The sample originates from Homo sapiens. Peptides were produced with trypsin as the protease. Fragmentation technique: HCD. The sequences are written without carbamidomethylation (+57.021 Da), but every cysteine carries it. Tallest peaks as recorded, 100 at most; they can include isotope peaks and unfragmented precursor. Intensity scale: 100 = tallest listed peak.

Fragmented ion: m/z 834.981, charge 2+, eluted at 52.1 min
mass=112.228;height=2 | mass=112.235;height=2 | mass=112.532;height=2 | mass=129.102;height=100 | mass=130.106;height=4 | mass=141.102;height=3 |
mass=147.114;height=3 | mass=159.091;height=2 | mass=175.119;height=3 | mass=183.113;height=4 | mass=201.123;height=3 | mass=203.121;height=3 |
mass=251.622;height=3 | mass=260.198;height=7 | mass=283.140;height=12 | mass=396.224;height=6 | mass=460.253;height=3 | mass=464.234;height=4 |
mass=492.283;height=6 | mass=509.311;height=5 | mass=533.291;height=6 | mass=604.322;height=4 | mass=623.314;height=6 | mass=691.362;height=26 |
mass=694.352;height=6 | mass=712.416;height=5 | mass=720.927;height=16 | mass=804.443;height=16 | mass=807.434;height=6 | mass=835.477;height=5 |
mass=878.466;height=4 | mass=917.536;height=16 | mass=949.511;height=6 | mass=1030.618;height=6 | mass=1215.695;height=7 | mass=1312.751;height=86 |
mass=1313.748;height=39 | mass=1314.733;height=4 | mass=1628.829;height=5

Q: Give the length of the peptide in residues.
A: The peptide has 16 residues.

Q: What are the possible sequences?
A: DLKPANLLISASGQ(deam)LK (confident)

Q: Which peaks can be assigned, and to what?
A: 147.11 -> y_1 +K | 260.20 -> y_2 +L | 533.29 -> y_5 +SGQ(deam) | 691.36 -> y_7 +SA | 804.44 -> y_8 +I | 917.54 -> y_9 +L | 1030.62 -> y_10 +L | 1215.70 -> y_12 +AN | 1312.75 -> y_13 +P | 720.93 -> y_14(2+) +K | 129.10 -> y_1-18 | 712.42 -> y_14-17(2+) | 201.12 -> a_2 | 283.14 -> internal PAN | 396.22 -> internal PANL | 509.31 -> internal PANLL | 130.11 -> y_1-18 iso1 | 1313.75 -> y_13 iso1

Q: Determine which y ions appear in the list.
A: y1, y2, y5, y7, y8, y9, y10, y12, y13 and y14.

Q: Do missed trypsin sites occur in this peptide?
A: No site was missed.

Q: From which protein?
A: Cyclin-dependent kinase 20 (CDK20, Q8IZL9), residues 127 to 142.